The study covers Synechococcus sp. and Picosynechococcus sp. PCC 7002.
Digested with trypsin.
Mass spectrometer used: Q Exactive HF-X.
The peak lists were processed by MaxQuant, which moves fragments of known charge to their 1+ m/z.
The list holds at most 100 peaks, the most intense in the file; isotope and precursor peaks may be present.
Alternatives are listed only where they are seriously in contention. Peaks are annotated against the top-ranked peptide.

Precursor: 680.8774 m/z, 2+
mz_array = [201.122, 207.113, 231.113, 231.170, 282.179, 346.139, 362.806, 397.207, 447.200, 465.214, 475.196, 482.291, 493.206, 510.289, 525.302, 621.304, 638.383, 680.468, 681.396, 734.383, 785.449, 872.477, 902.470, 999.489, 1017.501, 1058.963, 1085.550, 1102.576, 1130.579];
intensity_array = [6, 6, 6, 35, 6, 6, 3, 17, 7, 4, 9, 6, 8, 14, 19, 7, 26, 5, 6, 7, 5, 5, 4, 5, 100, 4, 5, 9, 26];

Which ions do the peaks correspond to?
231.17 -> y2 +LV, 346.14 -> b3 +[Gln->pyro-Glu]-QFS, 493.21 -> b4 +F, 621.30 -> b5 +K, 902.47 -> b8 +PLA, 1017.50 -> b9 +D, 1130.58 -> b10 +L, 475.20 -> b4-H2O, 999.49 -> b9-H2O, 231.11 -> a2, 465.21 -> a4, 282.18 -> internal PLA, 397.21 -> internal PLAD, 510.29 -> internal PLADL

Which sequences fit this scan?
1) [Gln->pyro-Glu]-QFSFKPLADLLV: very high